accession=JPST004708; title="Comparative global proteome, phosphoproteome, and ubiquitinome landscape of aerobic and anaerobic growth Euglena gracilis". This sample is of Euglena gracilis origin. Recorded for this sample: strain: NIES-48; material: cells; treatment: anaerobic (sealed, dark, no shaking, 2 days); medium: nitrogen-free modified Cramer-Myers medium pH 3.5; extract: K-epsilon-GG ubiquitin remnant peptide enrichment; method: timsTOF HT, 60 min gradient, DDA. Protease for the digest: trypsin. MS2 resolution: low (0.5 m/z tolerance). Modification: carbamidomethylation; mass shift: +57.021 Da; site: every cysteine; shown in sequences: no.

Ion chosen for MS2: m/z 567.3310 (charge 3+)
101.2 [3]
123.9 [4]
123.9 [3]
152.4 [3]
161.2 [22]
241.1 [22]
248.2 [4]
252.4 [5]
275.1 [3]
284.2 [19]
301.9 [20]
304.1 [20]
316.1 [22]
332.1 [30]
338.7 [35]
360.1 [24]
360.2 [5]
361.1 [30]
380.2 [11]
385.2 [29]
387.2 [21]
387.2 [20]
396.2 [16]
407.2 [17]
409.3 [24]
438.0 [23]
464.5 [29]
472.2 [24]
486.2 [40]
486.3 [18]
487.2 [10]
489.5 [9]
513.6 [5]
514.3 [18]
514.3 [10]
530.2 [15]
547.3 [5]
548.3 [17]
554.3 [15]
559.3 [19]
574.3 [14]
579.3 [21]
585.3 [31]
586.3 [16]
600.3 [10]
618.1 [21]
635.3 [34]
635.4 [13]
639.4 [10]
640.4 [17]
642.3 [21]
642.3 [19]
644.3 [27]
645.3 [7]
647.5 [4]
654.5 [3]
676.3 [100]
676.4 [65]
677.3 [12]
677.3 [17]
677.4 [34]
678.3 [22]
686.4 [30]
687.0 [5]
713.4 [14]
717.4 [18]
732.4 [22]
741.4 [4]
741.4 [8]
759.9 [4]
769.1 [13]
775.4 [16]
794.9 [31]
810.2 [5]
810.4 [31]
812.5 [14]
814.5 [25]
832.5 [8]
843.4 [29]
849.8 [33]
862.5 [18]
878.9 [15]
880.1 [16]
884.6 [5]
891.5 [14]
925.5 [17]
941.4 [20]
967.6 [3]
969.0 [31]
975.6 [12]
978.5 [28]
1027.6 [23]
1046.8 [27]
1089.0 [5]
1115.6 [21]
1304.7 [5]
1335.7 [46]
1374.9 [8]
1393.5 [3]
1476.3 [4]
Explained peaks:
* 579.3 = y5
* 676.3 = y6 +P
* 338.7 = y6++
* 775.4 = y7 +V
* 1115.6 = y11
* 486.2 = b5
* 585.3 = b6 +V
* 741.4 = b8 +VG
* 812.5 = b9 +A
* 407.2 = b9++
* 925.5 = b10 +L
* 284.2 = b3-H2O
* 387.2 = a4
* 586.3 = b6 isotope
Top candidate: VAMLAVVGALVPDFLGK
ID confidence: 0.99
Lower-ranked matches: none found
PTMs: none; Molecular formula: C80H134N18O20S; Theoretical neutral mass: 1698.9742 Da; Mass error: -1.8 ppm; Explained intensity: 21%; Backbone bonds with an ion: 7 of 16; Residues the ladder does not order: V1-A5, V7-G8, D13-K17